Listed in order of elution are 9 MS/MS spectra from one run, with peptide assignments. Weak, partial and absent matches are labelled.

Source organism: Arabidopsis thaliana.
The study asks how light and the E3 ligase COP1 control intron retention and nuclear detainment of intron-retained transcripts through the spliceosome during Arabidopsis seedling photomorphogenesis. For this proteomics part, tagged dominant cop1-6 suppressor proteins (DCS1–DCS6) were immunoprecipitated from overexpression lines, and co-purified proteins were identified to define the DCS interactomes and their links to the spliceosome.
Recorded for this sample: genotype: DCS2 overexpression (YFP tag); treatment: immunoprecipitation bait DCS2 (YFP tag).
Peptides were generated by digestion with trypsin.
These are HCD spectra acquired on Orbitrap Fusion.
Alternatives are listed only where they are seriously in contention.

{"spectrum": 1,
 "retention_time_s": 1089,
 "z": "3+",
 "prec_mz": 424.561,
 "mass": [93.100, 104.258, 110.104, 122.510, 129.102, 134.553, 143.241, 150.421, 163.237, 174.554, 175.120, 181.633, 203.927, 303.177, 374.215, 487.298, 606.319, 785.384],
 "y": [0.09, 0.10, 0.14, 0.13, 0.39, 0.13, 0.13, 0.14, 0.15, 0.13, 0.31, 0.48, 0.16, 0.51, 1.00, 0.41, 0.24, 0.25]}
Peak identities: y1+ +R = 175.120, y3+ +GA = 303.177, y4+ +A = 374.215, y5+ +I = 487.298, b7+ = 785.384
Sequence: LKEQNGDIAGAR
Match confidence: fairly high, 90%
Elemental formula: C52H90N18O19; Calculated mass: 1270.6630 Da; Intensity explained: 51%

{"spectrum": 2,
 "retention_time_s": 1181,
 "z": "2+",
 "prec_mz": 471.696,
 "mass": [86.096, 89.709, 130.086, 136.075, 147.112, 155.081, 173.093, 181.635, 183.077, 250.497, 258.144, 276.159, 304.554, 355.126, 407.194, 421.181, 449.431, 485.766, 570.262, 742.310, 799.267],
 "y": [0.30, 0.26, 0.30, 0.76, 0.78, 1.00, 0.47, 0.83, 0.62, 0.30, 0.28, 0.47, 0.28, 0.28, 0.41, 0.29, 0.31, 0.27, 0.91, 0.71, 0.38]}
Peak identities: y1+ +K = 147.112, y2+ +E = 276.159, y3+ +M = 407.194, y4+ +Y = 570.262, y6+ +GD = 742.310, y1-NH3+ = 130.086, y2-H2O+ = 258.144, b2-H2O+ = 183.077, b4-H2O+ = 355.126, a2+ = 173.093, Imm-Y = 136.075
Sequence: EAGDYMEK
Match confidence: fairly high, 95%
Elemental formula: C39H59N9O16S; Calculated mass: 941.3800 Da; Intensity explained: 59%

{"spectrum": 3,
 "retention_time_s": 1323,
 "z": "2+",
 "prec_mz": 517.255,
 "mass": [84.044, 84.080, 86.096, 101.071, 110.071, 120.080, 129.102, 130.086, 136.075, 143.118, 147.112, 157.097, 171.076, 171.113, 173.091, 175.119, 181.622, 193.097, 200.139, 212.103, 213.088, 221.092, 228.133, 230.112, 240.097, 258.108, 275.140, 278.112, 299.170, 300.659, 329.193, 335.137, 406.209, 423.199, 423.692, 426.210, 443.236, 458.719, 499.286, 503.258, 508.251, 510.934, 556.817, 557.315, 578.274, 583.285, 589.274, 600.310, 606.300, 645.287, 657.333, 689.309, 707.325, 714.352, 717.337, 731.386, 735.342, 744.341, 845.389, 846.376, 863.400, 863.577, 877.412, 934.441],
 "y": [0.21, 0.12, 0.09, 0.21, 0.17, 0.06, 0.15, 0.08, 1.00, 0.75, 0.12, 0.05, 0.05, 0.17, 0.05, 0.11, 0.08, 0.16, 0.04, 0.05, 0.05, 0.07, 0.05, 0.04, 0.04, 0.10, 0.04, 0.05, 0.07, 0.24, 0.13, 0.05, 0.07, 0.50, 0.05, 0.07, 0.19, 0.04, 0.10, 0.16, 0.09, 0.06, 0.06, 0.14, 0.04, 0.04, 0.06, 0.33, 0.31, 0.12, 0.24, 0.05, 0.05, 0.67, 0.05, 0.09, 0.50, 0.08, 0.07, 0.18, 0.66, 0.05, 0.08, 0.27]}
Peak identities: y1+ +R = 175.119, y4+ +SGS = 406.209, y5+ +P = 503.258, y6+ +P = 600.310, y6++ = 300.659, y7+ +G = 657.333, y8+ +G = 714.352, y9+ +Y = 877.412, y10+ +G = 934.441, b2+ +VG = 157.097, y6-NH3+ = 583.285, y10-H2O++ = 458.719, a2+ = 129.102, p-H2O++ = 508.251, GGP internal = 212.103, GYG internal = 278.112, GYGG internal = 335.137, Imm-Y = 136.075
Sequence: VGYGGPPSGSR
Match confidence: high, 99%
Elemental formula: C44H68N14O15; Calculated mass: 1032.4989 Da; Intensity explained: 36%
Probable second peptide in the scan: AVQEYNGPR (2+, m/z 517.26): b2+ = 171.113, b3+ = 299.170, y3+ = 329.193, y4+ = 443.236, y5+ = 606.300, y6+ = 735.342, y7+ = 863.400

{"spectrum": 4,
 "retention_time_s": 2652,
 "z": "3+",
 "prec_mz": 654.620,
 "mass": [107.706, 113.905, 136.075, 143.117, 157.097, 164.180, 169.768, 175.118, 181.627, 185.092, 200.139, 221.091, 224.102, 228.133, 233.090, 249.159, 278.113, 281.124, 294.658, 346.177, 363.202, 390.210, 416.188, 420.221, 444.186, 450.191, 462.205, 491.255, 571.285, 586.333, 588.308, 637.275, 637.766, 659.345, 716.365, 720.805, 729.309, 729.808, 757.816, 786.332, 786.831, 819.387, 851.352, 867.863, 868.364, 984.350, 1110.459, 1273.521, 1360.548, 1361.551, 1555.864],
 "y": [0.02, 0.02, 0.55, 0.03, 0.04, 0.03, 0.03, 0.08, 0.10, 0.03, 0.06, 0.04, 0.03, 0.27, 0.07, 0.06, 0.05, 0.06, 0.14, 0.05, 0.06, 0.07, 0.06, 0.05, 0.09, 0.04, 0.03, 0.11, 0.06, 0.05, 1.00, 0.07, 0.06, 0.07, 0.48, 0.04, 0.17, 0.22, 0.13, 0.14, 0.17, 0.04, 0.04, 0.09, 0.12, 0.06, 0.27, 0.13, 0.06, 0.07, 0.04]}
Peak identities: no ion series assigned
Sequence: no peptide assigned

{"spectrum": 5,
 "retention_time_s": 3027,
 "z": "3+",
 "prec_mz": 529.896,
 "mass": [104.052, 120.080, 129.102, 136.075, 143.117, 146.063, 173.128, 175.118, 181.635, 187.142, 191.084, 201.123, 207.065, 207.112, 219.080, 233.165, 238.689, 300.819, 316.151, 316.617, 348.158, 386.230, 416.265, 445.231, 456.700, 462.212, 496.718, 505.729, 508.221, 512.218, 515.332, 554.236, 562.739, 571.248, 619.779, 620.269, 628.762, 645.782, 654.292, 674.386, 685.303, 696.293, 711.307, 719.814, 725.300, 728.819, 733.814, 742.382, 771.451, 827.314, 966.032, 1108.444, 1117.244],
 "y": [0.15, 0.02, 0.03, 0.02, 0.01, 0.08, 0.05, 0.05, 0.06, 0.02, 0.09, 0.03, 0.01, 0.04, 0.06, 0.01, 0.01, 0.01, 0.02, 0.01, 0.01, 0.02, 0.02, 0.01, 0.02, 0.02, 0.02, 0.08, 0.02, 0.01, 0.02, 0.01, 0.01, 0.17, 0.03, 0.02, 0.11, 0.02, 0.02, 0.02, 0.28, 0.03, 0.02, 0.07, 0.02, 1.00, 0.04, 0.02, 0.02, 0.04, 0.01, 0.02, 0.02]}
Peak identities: no ion series assigned
Sequence: unassigned

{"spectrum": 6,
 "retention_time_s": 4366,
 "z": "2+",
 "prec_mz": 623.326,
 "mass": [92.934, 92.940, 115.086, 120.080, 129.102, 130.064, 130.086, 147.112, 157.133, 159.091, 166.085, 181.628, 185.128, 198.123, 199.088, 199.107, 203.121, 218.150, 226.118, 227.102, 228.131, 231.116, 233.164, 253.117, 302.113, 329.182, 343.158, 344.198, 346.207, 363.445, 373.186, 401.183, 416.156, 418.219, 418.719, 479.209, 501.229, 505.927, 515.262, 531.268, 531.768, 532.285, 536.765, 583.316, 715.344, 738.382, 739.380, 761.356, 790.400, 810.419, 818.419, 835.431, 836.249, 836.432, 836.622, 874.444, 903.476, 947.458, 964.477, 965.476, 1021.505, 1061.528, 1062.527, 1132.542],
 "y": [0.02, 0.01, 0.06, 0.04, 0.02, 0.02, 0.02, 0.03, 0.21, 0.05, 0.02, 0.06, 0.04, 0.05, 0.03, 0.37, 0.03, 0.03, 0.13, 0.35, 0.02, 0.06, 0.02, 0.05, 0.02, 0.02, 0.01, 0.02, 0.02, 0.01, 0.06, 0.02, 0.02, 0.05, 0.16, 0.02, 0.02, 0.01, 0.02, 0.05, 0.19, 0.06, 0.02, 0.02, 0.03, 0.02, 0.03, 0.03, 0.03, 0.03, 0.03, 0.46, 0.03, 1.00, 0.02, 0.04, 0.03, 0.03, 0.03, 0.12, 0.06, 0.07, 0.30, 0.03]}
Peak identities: no ion series assigned
Sequence: no reliable match

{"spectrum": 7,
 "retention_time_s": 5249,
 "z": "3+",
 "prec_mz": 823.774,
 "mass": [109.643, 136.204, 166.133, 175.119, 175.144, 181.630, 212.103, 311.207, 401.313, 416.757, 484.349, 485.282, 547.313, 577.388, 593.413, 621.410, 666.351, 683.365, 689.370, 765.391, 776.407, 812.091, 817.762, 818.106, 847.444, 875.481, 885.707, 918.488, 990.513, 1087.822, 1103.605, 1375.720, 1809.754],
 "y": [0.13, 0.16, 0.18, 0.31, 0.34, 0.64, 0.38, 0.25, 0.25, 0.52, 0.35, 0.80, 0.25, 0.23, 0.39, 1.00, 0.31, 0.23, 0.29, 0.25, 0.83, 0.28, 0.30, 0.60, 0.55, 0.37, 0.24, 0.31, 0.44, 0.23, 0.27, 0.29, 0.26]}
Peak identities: no ion series assigned
Sequence: unidentified

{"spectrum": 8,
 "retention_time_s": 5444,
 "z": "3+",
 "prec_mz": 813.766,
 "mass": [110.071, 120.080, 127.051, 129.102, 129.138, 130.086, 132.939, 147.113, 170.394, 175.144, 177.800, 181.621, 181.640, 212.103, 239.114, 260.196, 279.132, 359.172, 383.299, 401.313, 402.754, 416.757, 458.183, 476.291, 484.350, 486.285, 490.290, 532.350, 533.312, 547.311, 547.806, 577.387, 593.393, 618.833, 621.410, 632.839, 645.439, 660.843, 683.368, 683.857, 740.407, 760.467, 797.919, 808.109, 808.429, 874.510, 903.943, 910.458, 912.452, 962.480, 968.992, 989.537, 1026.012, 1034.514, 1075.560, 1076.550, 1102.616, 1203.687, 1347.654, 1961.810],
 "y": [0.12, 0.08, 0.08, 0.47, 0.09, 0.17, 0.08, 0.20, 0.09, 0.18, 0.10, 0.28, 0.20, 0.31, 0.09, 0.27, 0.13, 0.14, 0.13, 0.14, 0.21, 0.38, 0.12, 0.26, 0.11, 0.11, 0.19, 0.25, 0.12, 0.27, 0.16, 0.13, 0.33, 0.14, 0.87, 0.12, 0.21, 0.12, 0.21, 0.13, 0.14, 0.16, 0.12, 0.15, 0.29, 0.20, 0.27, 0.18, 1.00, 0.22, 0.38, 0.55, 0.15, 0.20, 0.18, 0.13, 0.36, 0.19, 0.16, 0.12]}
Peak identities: no ion series assigned
Sequence: no peptide assigned

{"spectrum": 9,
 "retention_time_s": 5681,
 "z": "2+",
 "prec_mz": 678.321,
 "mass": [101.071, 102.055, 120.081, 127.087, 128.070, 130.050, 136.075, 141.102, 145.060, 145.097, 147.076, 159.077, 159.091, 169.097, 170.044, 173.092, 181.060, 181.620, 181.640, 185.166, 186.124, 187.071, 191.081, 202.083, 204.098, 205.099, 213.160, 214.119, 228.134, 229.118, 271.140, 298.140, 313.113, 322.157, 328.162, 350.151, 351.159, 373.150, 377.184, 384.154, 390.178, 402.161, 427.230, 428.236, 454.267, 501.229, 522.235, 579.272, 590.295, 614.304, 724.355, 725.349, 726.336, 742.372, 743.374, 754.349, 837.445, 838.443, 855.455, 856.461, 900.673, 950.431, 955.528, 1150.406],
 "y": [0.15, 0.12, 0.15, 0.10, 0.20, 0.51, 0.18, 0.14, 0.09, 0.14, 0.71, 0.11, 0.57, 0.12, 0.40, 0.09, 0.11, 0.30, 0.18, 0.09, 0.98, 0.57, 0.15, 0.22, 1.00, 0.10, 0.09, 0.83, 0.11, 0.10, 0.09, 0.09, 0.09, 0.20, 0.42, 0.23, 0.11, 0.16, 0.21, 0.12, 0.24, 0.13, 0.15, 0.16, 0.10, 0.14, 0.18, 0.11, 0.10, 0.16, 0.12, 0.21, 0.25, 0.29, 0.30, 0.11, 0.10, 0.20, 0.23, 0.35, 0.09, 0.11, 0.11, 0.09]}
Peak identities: no ion series assigned
Sequence: no confident match